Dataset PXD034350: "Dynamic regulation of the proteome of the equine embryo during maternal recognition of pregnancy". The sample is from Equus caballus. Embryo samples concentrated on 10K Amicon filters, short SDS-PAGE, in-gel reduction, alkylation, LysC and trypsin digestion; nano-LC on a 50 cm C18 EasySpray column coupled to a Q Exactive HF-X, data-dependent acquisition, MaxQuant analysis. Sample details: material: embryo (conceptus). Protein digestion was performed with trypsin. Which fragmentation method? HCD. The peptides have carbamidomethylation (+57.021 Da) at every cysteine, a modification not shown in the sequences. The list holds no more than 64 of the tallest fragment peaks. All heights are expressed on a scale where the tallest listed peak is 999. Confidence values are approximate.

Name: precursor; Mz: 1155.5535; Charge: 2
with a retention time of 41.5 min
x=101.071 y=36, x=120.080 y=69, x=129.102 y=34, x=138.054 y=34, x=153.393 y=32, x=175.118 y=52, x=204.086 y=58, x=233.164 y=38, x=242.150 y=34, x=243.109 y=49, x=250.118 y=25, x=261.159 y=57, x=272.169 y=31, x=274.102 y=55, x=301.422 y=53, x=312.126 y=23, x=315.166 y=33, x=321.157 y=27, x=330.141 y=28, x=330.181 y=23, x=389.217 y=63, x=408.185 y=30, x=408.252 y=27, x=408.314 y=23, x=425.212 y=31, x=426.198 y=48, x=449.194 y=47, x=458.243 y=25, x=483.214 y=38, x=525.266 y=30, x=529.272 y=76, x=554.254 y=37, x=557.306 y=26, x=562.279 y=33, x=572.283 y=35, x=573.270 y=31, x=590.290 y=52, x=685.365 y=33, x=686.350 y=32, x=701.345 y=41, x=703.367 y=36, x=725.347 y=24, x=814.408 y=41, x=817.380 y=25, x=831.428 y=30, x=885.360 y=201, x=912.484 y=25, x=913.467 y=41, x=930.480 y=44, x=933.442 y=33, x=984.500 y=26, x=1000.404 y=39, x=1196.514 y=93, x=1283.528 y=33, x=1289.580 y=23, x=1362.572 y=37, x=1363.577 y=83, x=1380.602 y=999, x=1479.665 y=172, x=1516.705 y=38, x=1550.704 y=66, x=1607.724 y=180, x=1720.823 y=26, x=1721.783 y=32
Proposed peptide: FLQNSLGAVPSPVDCYLCNR
Reliability: 99%
PTMs: only the fixed ones | Explained intensity: 74% | Neutral mass: 2309.092 Da | Order not fixed by the main ion series: F1-L2, N4-S5, P12-V13, C18-N19
Ions assigned: 175.118 = y1+ +R, 449.194 = y3+ +CN, 562.279 = y4+ +L, 725.347 = y5+ +Y, 885.360 = y6+ +C, 1000.404 = y7+ +D, 1196.514 = y9+ +PV, 1283.528 = y10+ +S, 1380.602 = y11+ +P, 1479.665 = y12+ +V, 1550.704 = y13+ +A, 1607.724 = y14+ +G, 1720.823 = y15+ +L, 261.159 = b2+ +FL, 389.217 = b3+ +Q, 590.290 = b5+ +NS, 703.367 = b6+ +L, 831.428 = b8+ +GA, 1362.572 = y11-H2O+, 1363.577 = y11-NH3+, 572.283 = b5-H2O+, 573.270 = b5-NH3+, 685.365 = b6-H2O+, 686.350 = b6-NH3+, 814.408 = b8-NH3+, 912.484 = b9-H2O+, 913.467 = b9-NH3+, 233.164 = a2+, 242.150 = internal LQ, 243.109 = internal QN, 312.126 = internal QNS-H2O, 315.166 = internal NSL, 330.141 = internal QNS, 101.071 = imm. Q, 120.080 = imm. F